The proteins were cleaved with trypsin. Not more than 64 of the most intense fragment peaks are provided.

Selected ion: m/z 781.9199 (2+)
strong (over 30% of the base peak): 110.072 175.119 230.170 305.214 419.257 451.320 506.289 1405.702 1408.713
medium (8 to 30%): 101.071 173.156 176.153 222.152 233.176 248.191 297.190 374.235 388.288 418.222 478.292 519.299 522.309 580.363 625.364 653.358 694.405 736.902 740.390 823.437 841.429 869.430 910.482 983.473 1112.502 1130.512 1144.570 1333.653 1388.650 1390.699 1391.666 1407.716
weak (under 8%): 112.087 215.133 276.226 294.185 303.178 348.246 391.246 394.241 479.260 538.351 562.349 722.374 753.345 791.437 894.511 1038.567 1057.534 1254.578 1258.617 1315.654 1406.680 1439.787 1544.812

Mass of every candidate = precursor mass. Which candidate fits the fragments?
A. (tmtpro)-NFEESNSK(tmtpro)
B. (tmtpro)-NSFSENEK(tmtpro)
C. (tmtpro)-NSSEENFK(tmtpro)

B. How many b and y ions does each candidate match? 5 for A, 11 for B and 7 for C.

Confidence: firm
Labelled peaks: [(305.214, "whole tag"), (451.320, "y1"), (419.257, "b1"), (506.289, "b2"), (694.405, "y3"), (910.482, "y5"), (625.364, "a3"), (653.358, "b3"), (869.430, "b5"), (580.363, "y2"), (740.390, "b4"), (983.473, "b6"), (478.292, "a2"), (1144.570, "y7"), (562.349, "y2-H2O"), (722.374, "b4-H2O")]